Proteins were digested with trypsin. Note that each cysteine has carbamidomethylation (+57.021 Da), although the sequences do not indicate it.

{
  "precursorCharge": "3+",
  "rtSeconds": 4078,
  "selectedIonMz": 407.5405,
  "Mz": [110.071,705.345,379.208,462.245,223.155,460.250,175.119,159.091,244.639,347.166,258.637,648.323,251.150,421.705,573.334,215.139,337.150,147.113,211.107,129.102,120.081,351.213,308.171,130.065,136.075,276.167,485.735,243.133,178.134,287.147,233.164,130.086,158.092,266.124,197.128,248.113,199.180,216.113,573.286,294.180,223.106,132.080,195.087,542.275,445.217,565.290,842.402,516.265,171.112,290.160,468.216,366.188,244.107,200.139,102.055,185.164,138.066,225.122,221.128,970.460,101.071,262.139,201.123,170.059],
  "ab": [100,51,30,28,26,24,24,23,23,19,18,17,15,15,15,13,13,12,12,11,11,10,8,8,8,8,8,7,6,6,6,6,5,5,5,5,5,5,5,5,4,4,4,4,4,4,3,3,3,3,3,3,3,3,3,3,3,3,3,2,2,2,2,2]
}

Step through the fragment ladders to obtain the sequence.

A neutral mass of 1219.600 Da follows from the precursor at m/z 407.5405 with charge 3+.

The y-ion series, read from the C-terminus, with a start of 19.018 (water plus a proton):
y1 175.119: +156.101 = R
y2 276.167: +101.048 = T
y3 462.245: +186.078 = W
y4 648.323: +186.078 = W
y5 705.345: +57.022 = G
y6 842.402: +137.057 = H
y 970.460: +128.058 = a gap (could be Q, or A + G, in either order)
Remainder from the last y ion to MH+: 250.15 = a gap (could be H + L/I, in either order)

From the N-terminus, the b series, with one proton (1.007) as its origin:
b2 251.150: +250.143 = a gap (could be H + L/I, in either order)
b3 308.171: +57.021 = G
b4 379.208: +71.037 = A
b5 516.265: +137.057 = H
b6 573.286: +57.021 = G

So far the sequence reads {250.143}GAHGWWTR, with masses in place of the unread parts.

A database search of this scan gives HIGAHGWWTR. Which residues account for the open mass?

- HI: calculated 250.143, observed 250.143
Its calculated mass is 1219.600 Da, and the precursor gives 1219.600.

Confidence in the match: 99%
Assigned peaks: 110.071 immonium H, 705.345 y5, 379.208 b4, 462.245 y3, 223.155 a2, 175.119 y1, 159.091 immonium W, 258.637 b5++, 648.323 y4, 251.150 b2, 421.705 y6++, 351.213 a4, 308.171 b3, 276.167 y2, 485.735 y8++, 287.147 b6++, 158.092 y1-NH3, 266.124 GAH internal, 216.113 GW-CO internal, 573.286 b6, 195.087 HG internal, 542.275 y9++, 445.217 y3-NH3, 842.402 y6, 516.265 b5, 171.112 IG internal, 290.160 b3-H2O, 244.107 GW internal, 970.460 y8